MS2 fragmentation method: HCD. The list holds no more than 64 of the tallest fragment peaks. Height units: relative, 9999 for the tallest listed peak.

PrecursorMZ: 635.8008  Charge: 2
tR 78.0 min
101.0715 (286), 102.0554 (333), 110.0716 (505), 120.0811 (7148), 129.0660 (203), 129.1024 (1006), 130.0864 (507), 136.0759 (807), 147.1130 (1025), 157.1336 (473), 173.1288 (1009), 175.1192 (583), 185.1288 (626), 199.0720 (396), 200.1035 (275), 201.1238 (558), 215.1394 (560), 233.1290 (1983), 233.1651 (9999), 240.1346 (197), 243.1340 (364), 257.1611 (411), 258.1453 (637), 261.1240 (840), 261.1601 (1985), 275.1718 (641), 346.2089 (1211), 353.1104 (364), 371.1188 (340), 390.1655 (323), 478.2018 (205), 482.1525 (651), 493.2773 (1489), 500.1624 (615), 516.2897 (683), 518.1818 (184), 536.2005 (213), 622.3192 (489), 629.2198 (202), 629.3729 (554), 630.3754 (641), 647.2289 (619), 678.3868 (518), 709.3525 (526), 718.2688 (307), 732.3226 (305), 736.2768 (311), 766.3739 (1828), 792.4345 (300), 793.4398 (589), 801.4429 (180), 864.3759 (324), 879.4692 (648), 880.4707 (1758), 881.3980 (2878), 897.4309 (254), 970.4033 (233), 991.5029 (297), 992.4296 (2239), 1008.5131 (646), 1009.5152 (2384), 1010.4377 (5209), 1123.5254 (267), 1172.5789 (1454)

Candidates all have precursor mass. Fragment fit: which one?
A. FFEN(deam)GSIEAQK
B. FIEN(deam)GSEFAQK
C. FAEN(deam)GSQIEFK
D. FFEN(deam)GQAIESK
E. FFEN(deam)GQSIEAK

Which one? B, FIEN(deam)GSEFAQK.

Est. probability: 0.99
Peak annotations: 233.1651 = a2; 120.0811 = imm F; 1010.4377 = y9; 881.3980 = y8; 992.4296 = y9-H2O; 261.1601 = b2; 766.3739 = y7; 493.2773 = y4; 346.2089 = y3; 147.1130 = y1; 129.1024 = y1-H2O; 275.1718 = y2; 258.1453 = y2-NH3; 215.1394 = int IE-CO; 709.3525 = y6; 130.0864 = y1-NH3; 622.3192 = y5; 257.1611 = y2-H2O; 243.1340 = int IE; 102.0554 = imm E; 864.3759 = y8-NH3; 101.0715 = imm Q; 200.1035 = int AQ; 1123.5254 = y10